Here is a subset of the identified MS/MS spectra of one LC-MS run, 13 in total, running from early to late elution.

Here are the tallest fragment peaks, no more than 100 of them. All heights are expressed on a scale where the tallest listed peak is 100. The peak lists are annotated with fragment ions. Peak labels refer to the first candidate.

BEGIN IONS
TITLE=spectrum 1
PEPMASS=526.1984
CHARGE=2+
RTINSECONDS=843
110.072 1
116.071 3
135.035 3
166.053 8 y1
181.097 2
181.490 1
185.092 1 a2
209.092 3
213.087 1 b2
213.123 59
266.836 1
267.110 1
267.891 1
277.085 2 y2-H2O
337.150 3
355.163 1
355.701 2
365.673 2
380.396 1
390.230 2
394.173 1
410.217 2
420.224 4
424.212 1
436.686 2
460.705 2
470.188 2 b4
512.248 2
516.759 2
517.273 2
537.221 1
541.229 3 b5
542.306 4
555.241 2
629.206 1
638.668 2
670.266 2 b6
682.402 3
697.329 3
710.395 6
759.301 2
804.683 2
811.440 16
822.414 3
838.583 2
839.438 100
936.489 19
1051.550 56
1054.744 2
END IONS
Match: DPQEAESEM[Oxidation]
Chance of being right: 90%
Calculated monoisotopic mass: 1050.3812 Da | Mass error: +1.0 ppm | Share of listed intensity explained: 6% | Protein: Rab-like protein 6 (RABL6, Q3YEC7) | Order not fixed by the main ion series: D1-P2, Q3-E4, S7-E8

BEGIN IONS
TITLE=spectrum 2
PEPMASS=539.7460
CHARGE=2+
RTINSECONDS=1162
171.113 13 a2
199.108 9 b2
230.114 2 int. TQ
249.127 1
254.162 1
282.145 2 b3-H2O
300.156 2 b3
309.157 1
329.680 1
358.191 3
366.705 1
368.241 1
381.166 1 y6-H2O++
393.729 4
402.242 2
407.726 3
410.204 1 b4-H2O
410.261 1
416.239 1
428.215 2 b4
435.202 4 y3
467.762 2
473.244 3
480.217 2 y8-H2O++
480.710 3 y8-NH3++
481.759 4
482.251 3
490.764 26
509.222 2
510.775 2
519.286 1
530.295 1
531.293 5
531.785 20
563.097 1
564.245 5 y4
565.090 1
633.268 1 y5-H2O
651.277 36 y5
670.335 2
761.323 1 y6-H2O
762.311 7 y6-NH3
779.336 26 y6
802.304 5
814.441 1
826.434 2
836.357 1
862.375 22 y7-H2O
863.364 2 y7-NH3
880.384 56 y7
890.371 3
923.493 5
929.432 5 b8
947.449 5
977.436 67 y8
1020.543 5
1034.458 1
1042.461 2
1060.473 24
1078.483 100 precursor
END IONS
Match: TPTQSEREM
Chance of being right: 99%
Calculated monoisotopic mass: 1077.4761 Da | Mass error: +1.3 ppm | Share of listed intensity explained: 71% | Protein: Versican core protein (VCAN, P13611) | Order not fixed by the main ion series: R7-E8
Another precursor seems to contribute: RPRHQGVMV (2+), giving 249.127 y2, 254.162 b2, 410.261 b3, 670.335 y6, 826.434 y7, 923.493 y8

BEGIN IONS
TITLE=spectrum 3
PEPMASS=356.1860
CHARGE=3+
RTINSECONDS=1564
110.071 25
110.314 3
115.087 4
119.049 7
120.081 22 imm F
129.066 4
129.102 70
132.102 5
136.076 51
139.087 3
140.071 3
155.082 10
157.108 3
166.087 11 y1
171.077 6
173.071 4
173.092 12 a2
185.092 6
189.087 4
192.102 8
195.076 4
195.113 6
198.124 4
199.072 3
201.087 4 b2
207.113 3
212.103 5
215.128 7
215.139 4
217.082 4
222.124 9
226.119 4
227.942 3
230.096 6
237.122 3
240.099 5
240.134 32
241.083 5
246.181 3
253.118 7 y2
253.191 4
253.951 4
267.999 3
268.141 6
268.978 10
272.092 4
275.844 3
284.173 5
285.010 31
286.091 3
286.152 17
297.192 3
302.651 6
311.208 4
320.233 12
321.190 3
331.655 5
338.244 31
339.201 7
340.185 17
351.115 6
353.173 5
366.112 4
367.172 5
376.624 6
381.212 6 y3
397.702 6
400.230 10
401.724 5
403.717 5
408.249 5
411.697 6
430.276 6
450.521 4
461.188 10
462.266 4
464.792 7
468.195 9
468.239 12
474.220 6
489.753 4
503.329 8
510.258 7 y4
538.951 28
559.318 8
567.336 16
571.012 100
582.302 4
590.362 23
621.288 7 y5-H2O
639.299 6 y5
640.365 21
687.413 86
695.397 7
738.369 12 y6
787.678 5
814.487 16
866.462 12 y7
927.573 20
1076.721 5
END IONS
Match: AEKVEEKSF
Chance of being right: 90%
Calculated monoisotopic mass: 1065.5342 Da | Mass error: +1.8 ppm | Share of listed intensity explained: 10% | Order not fixed by the main ion series: A1-E2

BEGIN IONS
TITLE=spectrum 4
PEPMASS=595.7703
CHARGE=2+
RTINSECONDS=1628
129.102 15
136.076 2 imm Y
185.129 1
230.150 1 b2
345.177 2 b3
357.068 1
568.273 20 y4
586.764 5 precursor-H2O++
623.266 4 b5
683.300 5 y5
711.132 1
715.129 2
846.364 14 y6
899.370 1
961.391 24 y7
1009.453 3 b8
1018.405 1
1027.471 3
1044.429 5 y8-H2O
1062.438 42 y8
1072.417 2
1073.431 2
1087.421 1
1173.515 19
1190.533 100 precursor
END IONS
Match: KTDYDTREY
Chance of being right: 99%
Calculated monoisotopic mass: 1189.5251 Da | Mass error: +0.8 ppm | Share of listed intensity explained: 82% | Protein: E3 ubiquitin-protein ligase RBBP6 (RBBP6, Q7Z6E9) | Order not fixed by the main ion series: T6-E8

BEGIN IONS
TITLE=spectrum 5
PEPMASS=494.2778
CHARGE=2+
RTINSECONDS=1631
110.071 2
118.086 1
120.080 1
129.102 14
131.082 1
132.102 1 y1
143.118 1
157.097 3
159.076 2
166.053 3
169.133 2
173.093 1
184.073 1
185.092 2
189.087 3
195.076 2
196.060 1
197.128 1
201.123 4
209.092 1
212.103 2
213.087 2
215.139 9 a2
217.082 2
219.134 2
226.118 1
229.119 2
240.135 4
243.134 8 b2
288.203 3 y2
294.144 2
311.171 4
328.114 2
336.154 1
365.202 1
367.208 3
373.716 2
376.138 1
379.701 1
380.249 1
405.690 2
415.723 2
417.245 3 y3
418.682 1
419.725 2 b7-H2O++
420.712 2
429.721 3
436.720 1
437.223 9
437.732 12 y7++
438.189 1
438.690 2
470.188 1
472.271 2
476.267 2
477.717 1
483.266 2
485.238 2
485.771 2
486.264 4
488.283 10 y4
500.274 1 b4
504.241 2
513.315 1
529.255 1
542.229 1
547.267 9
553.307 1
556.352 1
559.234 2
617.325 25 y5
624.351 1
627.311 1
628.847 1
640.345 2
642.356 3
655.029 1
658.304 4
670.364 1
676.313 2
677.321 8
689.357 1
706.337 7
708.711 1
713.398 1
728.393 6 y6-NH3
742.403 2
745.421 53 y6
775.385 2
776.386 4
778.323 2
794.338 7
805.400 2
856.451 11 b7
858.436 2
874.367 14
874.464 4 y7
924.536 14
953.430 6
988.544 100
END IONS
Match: LEKEAERL
Chance of being right: 98%
Calculated monoisotopic mass: 986.5397 Da | Mass error: +1.4 ppm | Share of listed intensity explained: 31% | Order not fixed by the main ion series: none

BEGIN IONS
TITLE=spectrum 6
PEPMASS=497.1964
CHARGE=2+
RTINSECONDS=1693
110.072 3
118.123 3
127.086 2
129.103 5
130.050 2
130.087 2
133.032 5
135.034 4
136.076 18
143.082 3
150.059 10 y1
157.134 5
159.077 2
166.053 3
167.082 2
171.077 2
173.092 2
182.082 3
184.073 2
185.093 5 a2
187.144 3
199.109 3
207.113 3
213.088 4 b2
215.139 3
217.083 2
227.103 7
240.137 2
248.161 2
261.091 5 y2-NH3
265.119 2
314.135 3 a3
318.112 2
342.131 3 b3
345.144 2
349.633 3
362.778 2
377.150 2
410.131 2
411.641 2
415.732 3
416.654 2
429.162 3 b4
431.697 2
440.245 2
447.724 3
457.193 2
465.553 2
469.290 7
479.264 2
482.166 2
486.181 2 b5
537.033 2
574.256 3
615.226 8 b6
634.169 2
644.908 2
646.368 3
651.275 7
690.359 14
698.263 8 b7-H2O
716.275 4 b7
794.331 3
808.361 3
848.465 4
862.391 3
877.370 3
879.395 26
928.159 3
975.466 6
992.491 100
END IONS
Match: DPESGETQM
Chance of being right: 90%
Calculated monoisotopic mass: 992.3757 Da | Mass error: +2.6 ppm | Share of listed intensity explained: 15% | Protein: Serine/threonine-protein kinase/endoribonuclease IRE2 (ERN2, Q76MJ5) | Order not fixed by the main ion series: D1-P2

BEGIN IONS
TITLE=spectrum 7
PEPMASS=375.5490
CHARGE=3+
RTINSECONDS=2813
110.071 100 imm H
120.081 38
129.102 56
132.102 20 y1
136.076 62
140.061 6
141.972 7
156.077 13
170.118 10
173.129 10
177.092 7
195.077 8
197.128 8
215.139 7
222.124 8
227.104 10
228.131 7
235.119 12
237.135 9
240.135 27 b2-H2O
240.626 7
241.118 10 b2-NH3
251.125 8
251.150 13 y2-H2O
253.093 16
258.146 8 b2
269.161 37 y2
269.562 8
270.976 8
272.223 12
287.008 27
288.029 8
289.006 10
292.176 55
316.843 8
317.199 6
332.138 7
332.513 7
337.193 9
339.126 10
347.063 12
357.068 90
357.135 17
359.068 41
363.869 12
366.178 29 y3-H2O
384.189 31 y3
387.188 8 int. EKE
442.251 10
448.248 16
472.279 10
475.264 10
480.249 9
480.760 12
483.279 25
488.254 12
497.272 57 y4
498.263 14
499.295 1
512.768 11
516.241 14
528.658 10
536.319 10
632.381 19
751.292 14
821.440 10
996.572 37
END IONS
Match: KEKEILDHL
Chance of being right: 99%
Calculated monoisotopic mass: 1123.6237 Da | Mass error: +1.3 ppm | Share of listed intensity explained: 27% | Protein: Pleckstrin homology-like domain family B member 2 (PHLDB2, Q86SQ0) | Order not fixed by the main ion series: K1-E2, K3-I5

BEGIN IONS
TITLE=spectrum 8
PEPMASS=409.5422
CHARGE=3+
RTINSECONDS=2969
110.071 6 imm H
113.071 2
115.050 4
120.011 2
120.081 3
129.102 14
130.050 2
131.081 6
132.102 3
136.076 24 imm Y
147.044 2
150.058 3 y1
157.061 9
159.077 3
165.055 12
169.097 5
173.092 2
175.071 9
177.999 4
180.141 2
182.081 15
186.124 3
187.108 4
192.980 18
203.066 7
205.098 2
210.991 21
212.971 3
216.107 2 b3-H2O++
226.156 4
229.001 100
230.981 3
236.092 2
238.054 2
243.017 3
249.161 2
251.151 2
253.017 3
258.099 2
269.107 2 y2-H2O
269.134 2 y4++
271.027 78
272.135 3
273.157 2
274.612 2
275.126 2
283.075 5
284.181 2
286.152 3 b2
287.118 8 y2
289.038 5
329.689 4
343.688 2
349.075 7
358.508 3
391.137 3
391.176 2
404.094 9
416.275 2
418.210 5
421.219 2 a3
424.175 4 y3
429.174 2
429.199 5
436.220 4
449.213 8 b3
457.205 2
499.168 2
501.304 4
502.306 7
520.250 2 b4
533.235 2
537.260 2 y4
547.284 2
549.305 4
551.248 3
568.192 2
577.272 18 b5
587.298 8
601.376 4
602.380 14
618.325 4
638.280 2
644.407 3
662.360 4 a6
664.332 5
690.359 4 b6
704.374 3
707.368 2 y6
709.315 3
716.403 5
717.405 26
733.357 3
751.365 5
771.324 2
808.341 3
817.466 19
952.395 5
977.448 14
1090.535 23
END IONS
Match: REYAGLLHHM
Chance of being right: 90%
Calculated monoisotopic mass: 1225.6026 Da | Mass error: +1.8 ppm | Share of listed intensity explained: 14% | Protein: Tyrosine-protein kinase Fes/Fps (FES, P07332) | Order not fixed by the main ion series: R1-E2

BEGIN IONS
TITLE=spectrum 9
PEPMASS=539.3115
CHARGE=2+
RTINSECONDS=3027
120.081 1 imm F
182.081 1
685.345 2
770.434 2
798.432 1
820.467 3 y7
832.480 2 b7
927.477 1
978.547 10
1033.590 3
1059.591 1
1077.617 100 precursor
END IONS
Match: TRFSLARQV
Chance of being right: 90%
Calculated monoisotopic mass: 1076.6091 Da | Mass error: -0.6 ppm | Share of listed intensity explained: 84% | Protein: Transferrin receptor protein 1 (TFRC, P02786) | Order not fixed by the main ion series: T1-R2, F3-R7, Q8-V9

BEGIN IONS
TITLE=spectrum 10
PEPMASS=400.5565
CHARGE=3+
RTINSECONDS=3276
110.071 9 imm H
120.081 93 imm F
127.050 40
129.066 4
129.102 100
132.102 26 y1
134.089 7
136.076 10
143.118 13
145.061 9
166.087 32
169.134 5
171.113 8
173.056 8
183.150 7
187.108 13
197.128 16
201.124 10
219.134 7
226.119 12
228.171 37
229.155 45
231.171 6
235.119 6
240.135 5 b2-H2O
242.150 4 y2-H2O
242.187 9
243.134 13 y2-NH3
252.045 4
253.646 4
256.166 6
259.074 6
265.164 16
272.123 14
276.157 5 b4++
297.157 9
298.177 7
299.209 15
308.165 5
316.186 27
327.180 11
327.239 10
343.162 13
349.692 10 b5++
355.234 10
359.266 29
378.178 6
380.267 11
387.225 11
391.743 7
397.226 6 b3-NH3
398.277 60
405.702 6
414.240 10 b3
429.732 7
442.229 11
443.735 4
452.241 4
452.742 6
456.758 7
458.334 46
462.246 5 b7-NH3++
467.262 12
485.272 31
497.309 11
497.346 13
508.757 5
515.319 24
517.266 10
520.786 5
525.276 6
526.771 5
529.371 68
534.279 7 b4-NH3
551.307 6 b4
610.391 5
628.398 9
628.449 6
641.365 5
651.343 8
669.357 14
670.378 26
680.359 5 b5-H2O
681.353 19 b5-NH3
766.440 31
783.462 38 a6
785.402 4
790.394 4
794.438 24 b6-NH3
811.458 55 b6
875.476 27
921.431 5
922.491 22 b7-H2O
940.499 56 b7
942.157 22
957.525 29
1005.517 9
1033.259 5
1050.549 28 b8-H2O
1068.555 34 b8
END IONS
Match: KERHFLEQL
Chance of being right: 99%
Calculated monoisotopic mass: 1198.6459 Da | Mass error: +1.5 ppm | Share of listed intensity explained: 29% | Protein: TATA-binding protein-associated factor 172 (BTAF1, O14981) | Order not fixed by the main ion series: K1-R3

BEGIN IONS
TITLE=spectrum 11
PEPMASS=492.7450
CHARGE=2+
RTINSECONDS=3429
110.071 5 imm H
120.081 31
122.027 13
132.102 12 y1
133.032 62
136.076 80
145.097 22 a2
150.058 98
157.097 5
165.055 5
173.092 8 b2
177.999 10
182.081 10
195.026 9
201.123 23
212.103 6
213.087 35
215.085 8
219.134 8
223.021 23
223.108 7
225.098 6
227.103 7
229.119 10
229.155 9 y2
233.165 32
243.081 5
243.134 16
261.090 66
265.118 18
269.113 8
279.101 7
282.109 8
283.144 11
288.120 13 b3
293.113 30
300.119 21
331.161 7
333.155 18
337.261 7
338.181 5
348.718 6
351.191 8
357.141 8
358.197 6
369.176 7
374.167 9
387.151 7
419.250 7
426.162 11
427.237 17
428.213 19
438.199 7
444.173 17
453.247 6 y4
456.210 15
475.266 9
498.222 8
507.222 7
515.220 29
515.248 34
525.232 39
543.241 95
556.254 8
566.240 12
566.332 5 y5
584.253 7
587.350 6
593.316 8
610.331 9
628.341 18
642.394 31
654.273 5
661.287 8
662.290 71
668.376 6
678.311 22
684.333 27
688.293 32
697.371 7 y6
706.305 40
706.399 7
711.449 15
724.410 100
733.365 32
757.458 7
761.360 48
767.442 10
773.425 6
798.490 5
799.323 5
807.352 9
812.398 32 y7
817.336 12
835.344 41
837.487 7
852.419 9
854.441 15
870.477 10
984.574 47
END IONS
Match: TADMISHPL
Chance of being right: 90%
Calculated monoisotopic mass: 983.4746 Da | Mass error: +0.8 ppm | Share of listed intensity explained: 6% | Protein: Cdc42 effector protein 1 (CDC42EP1, Q00587) | Order not fixed by the main ion series: T1-A2, S6-H7
Another precursor seems to contribute: SPDSGVYEM (2+), giving 150.058 y1, 279.101 y2, 300.119 b3, 387.151 b4, 444.173 b5, 543.241 b6, 706.305 b7, 835.344 b8

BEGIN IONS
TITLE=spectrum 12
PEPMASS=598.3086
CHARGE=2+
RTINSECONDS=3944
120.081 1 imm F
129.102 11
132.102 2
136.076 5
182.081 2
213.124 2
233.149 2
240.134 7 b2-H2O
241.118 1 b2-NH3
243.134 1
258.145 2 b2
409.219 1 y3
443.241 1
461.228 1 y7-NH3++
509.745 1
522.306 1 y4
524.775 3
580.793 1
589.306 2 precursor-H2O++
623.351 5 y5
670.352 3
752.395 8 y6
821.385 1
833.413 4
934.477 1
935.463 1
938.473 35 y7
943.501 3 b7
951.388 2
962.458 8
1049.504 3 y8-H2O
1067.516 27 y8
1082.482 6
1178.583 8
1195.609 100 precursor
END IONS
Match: KEWETIRSF
Chance of being right: 99%
Calculated monoisotopic mass: 1194.6033 Da | Mass error: -0.6 ppm | Share of listed intensity explained: 75% | Protein: L-aminoadipate-semialdehyde dehydrogenase-phosphopantetheinyl transferase (AASDHPPT, Q9NRN7) | Order not fixed by the main ion series: S8-F9

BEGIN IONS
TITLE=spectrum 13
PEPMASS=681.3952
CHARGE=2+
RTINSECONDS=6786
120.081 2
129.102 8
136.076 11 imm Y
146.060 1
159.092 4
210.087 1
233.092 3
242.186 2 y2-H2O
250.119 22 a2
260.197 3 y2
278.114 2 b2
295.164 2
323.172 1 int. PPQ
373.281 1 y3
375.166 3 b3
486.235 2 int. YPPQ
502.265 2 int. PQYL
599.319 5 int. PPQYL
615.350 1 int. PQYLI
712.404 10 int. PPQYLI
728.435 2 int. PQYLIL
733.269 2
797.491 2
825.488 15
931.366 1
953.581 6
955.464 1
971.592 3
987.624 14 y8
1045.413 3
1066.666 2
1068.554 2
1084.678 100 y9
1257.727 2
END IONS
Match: NYPPQYLILKL
Chance of being right: 90%
Calculated monoisotopic mass: 1360.7755 Da | Mass error: +0.3 ppm | Share of listed intensity explained: 75% | Protein: Muskelin (MKLN1, Q9UL63) | Order not fixed by the main ion series: N1-Y2, P4-I8, K10-L11

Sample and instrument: The sample was obtained from Homo sapiens. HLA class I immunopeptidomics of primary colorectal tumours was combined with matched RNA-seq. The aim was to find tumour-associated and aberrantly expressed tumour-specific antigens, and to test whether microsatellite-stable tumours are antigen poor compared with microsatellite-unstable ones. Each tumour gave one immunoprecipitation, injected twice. These peptides were analyzed without prior protease digestion. Source instrument: Orbitrap Ascend.